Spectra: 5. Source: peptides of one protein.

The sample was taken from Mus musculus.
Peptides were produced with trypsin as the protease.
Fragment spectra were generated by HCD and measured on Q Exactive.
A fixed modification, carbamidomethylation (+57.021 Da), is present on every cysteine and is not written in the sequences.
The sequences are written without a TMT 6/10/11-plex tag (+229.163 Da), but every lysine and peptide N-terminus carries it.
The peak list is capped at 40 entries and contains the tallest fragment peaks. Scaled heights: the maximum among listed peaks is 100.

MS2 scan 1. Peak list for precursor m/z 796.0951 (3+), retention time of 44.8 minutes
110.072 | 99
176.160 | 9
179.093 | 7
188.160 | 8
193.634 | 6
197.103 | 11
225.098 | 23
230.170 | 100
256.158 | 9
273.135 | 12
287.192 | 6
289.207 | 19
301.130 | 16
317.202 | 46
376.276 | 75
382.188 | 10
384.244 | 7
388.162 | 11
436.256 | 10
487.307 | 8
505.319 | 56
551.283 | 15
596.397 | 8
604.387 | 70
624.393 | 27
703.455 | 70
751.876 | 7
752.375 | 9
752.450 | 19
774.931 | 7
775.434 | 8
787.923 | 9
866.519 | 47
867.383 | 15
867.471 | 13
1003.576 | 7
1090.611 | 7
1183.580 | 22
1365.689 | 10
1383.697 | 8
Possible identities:
* SPPLQDGGSDISHYVVEK [0.99]
Labelled peaks: 230.17 (cleaved tag), 110.07 (imm(H)), 376.28 (y1), 604.39 (y3), 703.46 (y4), 505.32 (y2), 866.52 (y5), 317.20 (b1), 624.39 (b4), 225.10 (internal SH), 1183.58 (b10), 289.21 (a1), 752.45 (b5), 301.13 (internal HY), 551.28 (internal PPLQD), 867.47 (b6), 273.14 (internal HY-CO), 197.10 (internal SH-CO), 388.16 (internal SHY), 436.26 (internal PPLQ), 1365.69 (b12-H2O), 752.38 (b13-NH3++), 1383.70 (b12), 596.40 (a4), 487.31 (y2-H2O), 1090.61 (y7), 1003.58 (y6), 751.88 (b13-H2O++)

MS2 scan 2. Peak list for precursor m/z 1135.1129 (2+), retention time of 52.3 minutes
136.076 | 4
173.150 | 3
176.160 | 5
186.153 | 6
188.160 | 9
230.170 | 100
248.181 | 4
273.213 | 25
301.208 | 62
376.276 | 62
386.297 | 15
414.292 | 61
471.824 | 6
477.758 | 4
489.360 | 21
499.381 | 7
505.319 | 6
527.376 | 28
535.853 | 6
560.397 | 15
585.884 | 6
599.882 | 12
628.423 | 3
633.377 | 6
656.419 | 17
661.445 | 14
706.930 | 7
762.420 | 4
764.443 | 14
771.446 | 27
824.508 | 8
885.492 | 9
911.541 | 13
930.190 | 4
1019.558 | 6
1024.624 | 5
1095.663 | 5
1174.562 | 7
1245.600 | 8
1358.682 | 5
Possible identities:
* ALIEDNCEALSYTAIK [0.99]
Labelled peaks: 230.17 (cleaved tag), 301.21 (b1), 376.28 (y1), 414.29 (b2), 527.38 (b3), 771.45 (b5), 273.21 (a1), 489.36 (y2), 656.42 (b4), 386.30 (a2), 560.40 (y3), 661.45 (y4), 911.54 (y6), 885.49 (b6), 824.51 (y5), 1245.60 (b9), 1174.56 (b8), 499.38 (a3), 1095.66 (y8), 1024.62 (y7), 1358.68 (b10), 136.08 (imm(Y)), 628.42 (a4)

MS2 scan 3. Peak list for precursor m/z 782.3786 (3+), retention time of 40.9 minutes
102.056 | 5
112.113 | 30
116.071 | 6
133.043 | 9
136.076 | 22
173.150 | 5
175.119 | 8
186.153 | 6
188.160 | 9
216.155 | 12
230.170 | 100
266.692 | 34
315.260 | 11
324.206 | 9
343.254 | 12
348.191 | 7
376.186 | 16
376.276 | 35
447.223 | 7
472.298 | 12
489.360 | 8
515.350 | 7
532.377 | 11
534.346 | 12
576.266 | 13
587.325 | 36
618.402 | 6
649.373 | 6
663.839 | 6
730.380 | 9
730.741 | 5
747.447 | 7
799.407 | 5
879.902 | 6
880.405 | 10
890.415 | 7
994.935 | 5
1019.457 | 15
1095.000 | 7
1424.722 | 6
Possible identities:
* LEDE[+14.0157]CEYACGVEDRK [0.90]
Labelled peaks: 230.17 (cleaved tag), 587.33 (b3), 376.28 (y1), 266.69 (y2++), 136.08 (imm(Y)), 1019.46 (b6), 472.30 (b2), 343.25 (b1), 532.38 (y2), 315.26 (a1), 880.41 (y12++ isotope), 324.21 (y3++), 730.38 (b4), 133.04 (imm(C(cam))), 515.35 (y2-NH3), 890.42 (b5), 663.84 (y9++), 879.90 (y12++), 102.06 (imm(E))

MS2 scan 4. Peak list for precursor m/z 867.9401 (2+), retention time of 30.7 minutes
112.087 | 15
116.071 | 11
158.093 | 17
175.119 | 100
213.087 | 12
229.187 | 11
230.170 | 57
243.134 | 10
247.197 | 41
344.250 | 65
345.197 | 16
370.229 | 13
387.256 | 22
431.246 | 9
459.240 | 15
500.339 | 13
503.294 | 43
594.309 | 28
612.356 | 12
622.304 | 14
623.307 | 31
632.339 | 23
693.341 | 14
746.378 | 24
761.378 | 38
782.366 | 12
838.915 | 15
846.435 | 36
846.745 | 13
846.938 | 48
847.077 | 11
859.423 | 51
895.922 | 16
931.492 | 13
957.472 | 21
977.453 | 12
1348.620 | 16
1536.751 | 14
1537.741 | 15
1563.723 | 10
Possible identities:
* R[+0.9840]LEETDESQLER [0.90]
Labelled peaks: 175.12 (y1), 230.17 (cleaved tag), 859.42 (precursor-NH3++), 761.38 (y6), 632.34 (y5), 387.26 (b1), 957.47 (b6-NH3), 158.09 (y1-NH3), 1348.62 (y11), 112.09 (imm(R-NH3)), 500.34 (b2), 612.36 (b3-NH3), 977.45 (y8)

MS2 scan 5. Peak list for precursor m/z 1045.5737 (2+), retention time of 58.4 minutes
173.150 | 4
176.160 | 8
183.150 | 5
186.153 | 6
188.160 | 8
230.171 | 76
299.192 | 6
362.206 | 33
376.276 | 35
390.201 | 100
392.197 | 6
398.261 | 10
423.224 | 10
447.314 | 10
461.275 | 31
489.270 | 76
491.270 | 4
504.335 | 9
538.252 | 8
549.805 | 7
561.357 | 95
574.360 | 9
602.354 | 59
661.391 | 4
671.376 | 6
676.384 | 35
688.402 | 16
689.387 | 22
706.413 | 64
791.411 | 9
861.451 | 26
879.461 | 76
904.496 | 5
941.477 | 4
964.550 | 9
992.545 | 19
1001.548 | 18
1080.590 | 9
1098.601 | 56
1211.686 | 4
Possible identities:
* CVLSW[+3.9949]LPPLDDGGAK [0.90]
Labelled peaks: 390.20 (b1), 561.36 (y4), 879.46 (b5), 489.27 (b2), 230.17 (cleaved tag), 602.35 (b3), 1098.60 (y9), 676.38 (y5), 376.28 (y1), 362.21 (a1), 461.28 (a2), 861.45 (b5-H2O), 689.39 (b4), 992.55 (b6), 1001.55 (y8), 423.22 (internal PPLD), 447.31 (y2), 1080.59 (y9-H2O), 791.41 (y6), 574.36 (a3), 964.55 (a6), 504.34 (y3), 538.25 (internal PPLDD), 549.81 (y9++), 671.38 (b4-H2O), 904.50 (y7), 1211.69 (y10), 661.39 (a4)

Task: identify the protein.
Titin (Ttn, A2ASS6).